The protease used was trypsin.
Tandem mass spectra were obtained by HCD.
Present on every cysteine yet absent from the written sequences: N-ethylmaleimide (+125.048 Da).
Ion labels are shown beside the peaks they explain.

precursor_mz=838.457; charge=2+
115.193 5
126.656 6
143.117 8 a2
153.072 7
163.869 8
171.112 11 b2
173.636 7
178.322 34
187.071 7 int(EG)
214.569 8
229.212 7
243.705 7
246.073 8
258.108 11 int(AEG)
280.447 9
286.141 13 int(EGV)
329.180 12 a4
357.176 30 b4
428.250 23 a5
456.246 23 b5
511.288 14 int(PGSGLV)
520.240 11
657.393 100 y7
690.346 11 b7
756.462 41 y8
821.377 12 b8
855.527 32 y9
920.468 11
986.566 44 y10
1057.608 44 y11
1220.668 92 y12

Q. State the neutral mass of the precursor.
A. 1674.899 Da, calculated as (m/z − 1.00728) × 2.

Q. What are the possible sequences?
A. VAEGVYAMVVPGSGLVK
Confidence in the match: 0.99
Other candidates: none

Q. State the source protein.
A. 3-isopropylmalate dehydratase (Rt10032_c09g3925, A0A511KHR3, Rhodotorula toruloides), residues 375 to 391; number of other genes with the same peptide: 2.

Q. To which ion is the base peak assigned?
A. It is y7 at m/z 657.393: the last 7 residues (PGSGLVK), charge 1+.

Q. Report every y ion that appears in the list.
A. y7, y8, y9, y10, y11 and y12.